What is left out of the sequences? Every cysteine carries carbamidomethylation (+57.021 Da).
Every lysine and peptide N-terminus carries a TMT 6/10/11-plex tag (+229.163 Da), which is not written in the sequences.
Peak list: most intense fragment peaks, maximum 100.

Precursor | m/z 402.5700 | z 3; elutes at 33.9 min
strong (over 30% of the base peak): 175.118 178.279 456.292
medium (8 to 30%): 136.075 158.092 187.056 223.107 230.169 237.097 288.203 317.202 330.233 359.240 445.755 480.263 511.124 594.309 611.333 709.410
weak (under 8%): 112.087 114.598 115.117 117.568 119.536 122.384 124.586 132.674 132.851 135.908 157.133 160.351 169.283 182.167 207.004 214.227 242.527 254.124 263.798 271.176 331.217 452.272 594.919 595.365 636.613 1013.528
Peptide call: SYNRPALR (prob. 0.99)
Elemental formula: C50[13C]4H89N16[15N]O14 | Calculated mass: 1204.6879 Da | Precursor error: +0.2 ppm | Explained intensity: 44% | Bonds covered: 7 of 7 | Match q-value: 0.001 | Neutral mass: 1204.688 Da
Fragment ions:
- 175.118: y1 +R
- 288.203: y2 +L
- 359.240: y3 +A
- 456.292: y4 +P
- 317.202: b1 +S
- 480.263: b2 +Y
- 594.309: b3 +N
- 158.092: y1-NH3
- 271.176: y2-NH3
- 595.365: y5-NH3
- 709.410: y6-NH3
- 452.272: a2
- 112.087: imm(R-NH3)
- 136.075: imm(Y)
- 230.169: whole tag

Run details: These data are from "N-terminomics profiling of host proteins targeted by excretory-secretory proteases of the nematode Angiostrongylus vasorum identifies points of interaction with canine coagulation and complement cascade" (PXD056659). Species listed for the study: Canis lupus familiaris and Angiostrongylus vasorum. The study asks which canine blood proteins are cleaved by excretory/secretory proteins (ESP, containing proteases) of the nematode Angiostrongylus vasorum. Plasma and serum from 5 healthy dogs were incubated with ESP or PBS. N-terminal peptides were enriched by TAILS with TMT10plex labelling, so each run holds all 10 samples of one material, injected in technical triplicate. Sample details: material: plasma (citrate); health: healthy; tmt channels: Angiostrongylus vasorum ESP-treated and PBS control, 5 dogs each; extract: post-polymer N-terminal peptides (TAILS). Cleaved with trypsin. The mass spectrometer used was Orbitrap Fusion Lumos, with HCD as the fragmentation method.